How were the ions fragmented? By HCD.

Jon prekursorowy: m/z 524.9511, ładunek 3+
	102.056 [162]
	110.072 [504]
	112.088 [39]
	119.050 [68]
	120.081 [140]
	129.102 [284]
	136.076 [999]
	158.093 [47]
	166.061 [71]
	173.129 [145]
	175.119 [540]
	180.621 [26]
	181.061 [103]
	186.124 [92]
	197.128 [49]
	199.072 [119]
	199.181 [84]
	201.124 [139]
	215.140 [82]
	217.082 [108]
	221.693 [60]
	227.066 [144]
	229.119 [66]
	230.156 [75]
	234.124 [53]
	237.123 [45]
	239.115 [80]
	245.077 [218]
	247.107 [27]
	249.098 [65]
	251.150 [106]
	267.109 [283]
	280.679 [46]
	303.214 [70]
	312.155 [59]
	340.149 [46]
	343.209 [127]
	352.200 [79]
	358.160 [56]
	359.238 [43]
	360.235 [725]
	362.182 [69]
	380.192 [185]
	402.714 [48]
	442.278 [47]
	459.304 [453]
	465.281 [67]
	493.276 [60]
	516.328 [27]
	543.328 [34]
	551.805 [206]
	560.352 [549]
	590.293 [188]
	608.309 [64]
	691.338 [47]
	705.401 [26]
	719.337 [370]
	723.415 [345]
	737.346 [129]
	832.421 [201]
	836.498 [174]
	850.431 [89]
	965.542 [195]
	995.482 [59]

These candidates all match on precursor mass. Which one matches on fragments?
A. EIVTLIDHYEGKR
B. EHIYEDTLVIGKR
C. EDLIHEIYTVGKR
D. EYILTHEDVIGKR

Answer: C

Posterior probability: 99%
Explained peaks: 136.076 is Imm-Y, 360.235 is y3, 560.352 is y5, 175.119 is y1, 110.072 is Imm-H, 459.304 is y4, 719.337 is b6-H2O, 723.415 is y6, 267.109 is int. HE, 245.077 is b2, 551.805 is y9^2, 832.421 is b7-H2O, 965.542 is y8, 590.293 is b5-H2O, 380.192 is int. IHE, 836.498 is y7, 102.056 is a1, 173.129 is int. TV-CO, 227.066 is b2-H2O, 201.124 is int. TV, 737.346 is b6, 343.209 is y3-NH3, 217.082 is a2, 251.150 is int. IH, 186.124 is int. GK, 850.431 is b7, 239.115 is int. HE-CO, 230.156 is y4^2, 303.214 is y2, 362.182 is int. IHE-H2O, 229.119 is int. DL, 249.098 is int. HE-H2O, 608.309 is b5, 493.276 is int. LIHE, 995.482 is b8-H2O, 358.160 is b3, 442.278 is y4-NH3, 158.093 is y1-NH3, 280.679 is y5^2, 340.149 is b3-H2O, 112.088 is Imm-R-NH3, 543.328 is y5-NH3, 705.401 is y6-H2O, 180.621 is y3^2